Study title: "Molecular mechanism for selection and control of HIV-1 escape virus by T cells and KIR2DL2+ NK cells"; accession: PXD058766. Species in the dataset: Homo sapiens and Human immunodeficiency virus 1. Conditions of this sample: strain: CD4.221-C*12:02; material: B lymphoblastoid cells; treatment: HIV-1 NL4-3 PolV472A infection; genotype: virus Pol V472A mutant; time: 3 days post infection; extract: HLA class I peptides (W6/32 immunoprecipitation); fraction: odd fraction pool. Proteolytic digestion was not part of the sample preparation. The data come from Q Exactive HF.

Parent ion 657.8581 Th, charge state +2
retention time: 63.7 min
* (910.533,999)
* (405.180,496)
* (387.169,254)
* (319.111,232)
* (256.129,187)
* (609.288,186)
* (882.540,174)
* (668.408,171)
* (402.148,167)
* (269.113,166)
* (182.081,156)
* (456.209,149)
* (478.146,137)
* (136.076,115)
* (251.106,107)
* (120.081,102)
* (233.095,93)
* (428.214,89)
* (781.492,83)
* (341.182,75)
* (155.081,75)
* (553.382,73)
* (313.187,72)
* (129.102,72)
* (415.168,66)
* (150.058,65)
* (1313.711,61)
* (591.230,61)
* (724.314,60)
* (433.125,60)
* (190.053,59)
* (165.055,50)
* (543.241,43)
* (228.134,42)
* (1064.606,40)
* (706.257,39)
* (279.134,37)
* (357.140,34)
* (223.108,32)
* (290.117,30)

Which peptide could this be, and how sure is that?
{"RAILVDLEPGTM": "confident, 99%"}

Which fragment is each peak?
910.533 (b8), 405.180 (y4), 387.169 (y4-H2O), 256.129 (int(PGT)), 882.540 (a8), 668.408 (b6), 251.106 (y2), 233.095 (y2-H2O), 781.492 (b7), 155.081 (int(PG)), 553.382 (b5), 150.058 (y1), 1064.606 (b10), 290.117 (y3-H2O)

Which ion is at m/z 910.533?
m/z: 910.533 | Ion: b8 | Description: the first 8 residues (RAILVDLE), charge 1+

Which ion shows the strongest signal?
That's b8 at m/z 910.533, in other words the first 8 residues (RAILVDLE), charge 1+.

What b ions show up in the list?
b5, b6, b7, b8 and b10.